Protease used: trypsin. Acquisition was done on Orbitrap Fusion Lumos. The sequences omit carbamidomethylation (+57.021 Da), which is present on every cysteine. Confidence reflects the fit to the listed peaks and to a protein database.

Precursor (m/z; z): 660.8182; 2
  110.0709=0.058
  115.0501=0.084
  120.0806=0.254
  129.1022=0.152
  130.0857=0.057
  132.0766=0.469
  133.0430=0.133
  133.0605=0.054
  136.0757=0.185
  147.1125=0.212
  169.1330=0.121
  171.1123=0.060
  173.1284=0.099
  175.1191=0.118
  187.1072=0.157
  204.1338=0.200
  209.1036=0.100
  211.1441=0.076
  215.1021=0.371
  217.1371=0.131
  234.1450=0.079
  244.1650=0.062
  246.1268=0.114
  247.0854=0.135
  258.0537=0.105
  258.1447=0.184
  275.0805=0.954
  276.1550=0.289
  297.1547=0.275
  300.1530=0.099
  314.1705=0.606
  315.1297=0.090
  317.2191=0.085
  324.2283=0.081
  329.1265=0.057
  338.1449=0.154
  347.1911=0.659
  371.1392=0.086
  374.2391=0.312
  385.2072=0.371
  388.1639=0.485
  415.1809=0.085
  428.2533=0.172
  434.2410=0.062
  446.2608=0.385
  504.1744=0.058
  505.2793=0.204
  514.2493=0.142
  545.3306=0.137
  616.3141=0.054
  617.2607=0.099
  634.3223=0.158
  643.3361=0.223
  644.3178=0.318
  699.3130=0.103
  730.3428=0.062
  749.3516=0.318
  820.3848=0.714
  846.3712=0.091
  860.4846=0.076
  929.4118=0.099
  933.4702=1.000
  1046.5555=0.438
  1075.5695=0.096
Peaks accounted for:
147.11	y1 +K
204.13	y2 +G
317.22	y3 +L
374.24	y4 +G
505.28	y5 +M
634.32	y6 +E
749.35	y7 +D
820.38	y8 +A
933.47	y9 +L
1046.56	y10 +I
275.08	b2 +NC
388.16	b3 +I
129.10	y1-H2O
130.09	y1-NH3
187.11	y2-NH3
616.31	y6-H2O
258.05	b2-NH3
371.14	b3-NH3
247.09	a2
171.11	GL internal
300.15	LAD internal
133.04	immonium C(cam)
Plausible peptides:
1) NCILADEMGLGK 99%
Error: +0.4 ppm
Backbone bonds with an ion: 10 of 11
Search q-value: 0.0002